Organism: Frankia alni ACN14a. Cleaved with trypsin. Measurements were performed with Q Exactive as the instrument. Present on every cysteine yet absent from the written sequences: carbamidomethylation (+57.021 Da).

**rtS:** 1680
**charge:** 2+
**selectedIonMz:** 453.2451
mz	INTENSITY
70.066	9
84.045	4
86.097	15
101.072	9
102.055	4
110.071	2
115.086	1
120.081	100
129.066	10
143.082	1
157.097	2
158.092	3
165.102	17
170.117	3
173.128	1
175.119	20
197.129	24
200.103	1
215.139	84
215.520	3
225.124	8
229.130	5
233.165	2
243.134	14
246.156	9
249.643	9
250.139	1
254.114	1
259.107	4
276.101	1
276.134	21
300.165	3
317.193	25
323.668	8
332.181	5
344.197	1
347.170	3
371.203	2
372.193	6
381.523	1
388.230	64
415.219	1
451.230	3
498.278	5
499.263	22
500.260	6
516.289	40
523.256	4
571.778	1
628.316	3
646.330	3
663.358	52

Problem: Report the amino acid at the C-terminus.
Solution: R, arginine.

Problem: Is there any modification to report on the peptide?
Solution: No modifications to list.

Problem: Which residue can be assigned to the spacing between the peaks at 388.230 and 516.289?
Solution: The gap amounts to 128.059; the matching residue is glutamine (Q) at residue mass 128.059.

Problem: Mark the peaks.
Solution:
- 175.119: y1
- 246.156: y2
- 317.193: y3
- 388.230: y4
- 516.289: y5
- 663.358: y6
- 332.181: y6++
- 243.134: b2
- 158.092: y1-NH3
- 229.130: y2-NH3
- 300.165: y3-NH3
- 371.203: y4-NH3
- 499.263: y5-NH3
- 646.330: y6-NH3
- 323.668: y6-NH3++
- 225.124: b2-H2O
- 372.193: b3-H2O
- 102.055: a1
- 215.139: a2
- 115.086: AA-CO internal
- 143.082: AA internal
- 200.103: QA internal
- 276.134: FQ internal
- 347.170: FQA internal
- 84.045: imm E-H2O
- 86.097: imm L/I
- 101.072: imm Q
- 120.081: imm F

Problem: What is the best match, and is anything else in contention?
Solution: EIFQAAAR
Confidence: 0.99

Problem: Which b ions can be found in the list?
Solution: b2.

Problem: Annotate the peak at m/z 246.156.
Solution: Ion: y2. m/z: 246.156. Corresponds to the last 2 residues (AR), charge 1+.